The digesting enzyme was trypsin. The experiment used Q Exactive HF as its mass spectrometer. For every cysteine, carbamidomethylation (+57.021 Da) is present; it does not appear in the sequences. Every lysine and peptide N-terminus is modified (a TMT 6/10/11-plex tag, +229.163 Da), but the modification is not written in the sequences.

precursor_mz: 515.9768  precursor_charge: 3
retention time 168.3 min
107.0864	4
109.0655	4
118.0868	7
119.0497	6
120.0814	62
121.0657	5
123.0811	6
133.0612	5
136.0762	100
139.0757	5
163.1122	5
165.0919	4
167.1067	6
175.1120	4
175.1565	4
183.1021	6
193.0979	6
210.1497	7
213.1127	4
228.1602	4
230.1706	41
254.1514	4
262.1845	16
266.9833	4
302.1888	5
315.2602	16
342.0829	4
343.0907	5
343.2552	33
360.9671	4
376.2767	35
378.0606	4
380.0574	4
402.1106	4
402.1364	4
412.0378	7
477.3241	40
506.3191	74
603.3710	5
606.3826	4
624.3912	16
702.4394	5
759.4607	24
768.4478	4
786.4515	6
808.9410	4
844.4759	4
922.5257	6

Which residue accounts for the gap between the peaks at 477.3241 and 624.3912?
The observed gap, 147.0671, agrees with the residue mass of phenylalanine (F), 147.0684.

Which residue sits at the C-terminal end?
Lysine, K.

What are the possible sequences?
1. IYPVGYFTK [secure]

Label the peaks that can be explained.
120.0814 = immonium F | 136.0762 = immonium Y | 230.1706 = whole tag | 254.1514 = internal-PVG | 315.2602 = a1 | 343.2552 = b1 | 376.2767 = y1 | 477.3241 = y2 | 506.3191 = b2 | 603.3710 = b3 | 606.3826 = y3-18 | 624.3912 = y3 | 702.4394 = b4 | 759.4607 = b5 | 844.4759 = y5 | 922.5257 = b6

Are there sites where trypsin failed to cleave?
Count: 0.

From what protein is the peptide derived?
Corneodesmosin (Cdsn, Q7TPC1), residues 345 to 353.